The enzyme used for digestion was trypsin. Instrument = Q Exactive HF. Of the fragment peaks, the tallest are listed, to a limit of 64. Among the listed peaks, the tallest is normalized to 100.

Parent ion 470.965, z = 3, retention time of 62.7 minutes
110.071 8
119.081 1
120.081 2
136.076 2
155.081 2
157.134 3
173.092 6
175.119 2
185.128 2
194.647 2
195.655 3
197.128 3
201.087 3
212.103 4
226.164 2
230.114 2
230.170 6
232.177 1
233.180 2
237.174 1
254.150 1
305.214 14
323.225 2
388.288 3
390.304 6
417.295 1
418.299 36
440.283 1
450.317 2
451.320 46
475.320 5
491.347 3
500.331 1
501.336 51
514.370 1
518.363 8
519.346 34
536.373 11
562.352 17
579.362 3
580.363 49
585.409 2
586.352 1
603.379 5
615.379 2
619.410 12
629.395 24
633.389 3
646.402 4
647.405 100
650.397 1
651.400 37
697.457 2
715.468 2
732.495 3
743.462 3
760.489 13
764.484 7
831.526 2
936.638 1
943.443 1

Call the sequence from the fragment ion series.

The neutral mass calculated from the precursor m/z 470.965 and charge 3+ is 1409.873 Da.

y series, read from the C-terminus, beginning at water plus a proton (19.018):
y1 451.320: +432.302 = K(+304.21)
y2 580.363: +129.043 = E
y3 651.400: +71.037 = A
y4 764.484: +113.084 = L/I
Final y -> MH+: 646.40 = a gap consistent with R + W, after taking off the terminal +304.21

Stepping through the b ions from the N-terminus, beginning from a proton (1.007):
b1 418.299: +417.292 = L/I with the terminal +304.21
b2 519.346: +101.047 = T
b3 647.405: +128.059 = Q
b4 760.489: +113.084 = L/I
b5 831.526: +71.037 = A
Delta (MH+ - H2O - last b): 561.34 = a gap consistent with E + K(+304.21)

We match the spectrum to [+304.2071]-LTQLAEK[+304.2071], calculated mass 1409.874 Da. These steps cannot tell L from I.

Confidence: probable, 90%
Lower-ranked matches: [+304.2071]-ITQLAEK[+304.2071] (outside chance, 5%)
Matched peaks for the first candidate: 157.134 = int. LA-28; 173.092 = int. AE-28; 185.128 = int. LA; 201.087 = int. AE; 212.103 = int. TQ-18; 226.164 = y1^2; 230.114 = int. TQ; 305.214 = cleaved tag; 390.304 = a1; 418.299 = b1; 451.320 = y1; 491.347 = a2; 501.336 = b2-18; 519.346 = b2; 562.352 = y2-18; 580.363 = y2; 619.410 = a3; 629.395 = b3-18; 633.389 = y3-18; 647.405 = b3; 651.400 = y3; 732.495 = a4; 743.462 = b4-17; 760.489 = b4; 764.484 = y4; 831.526 = b5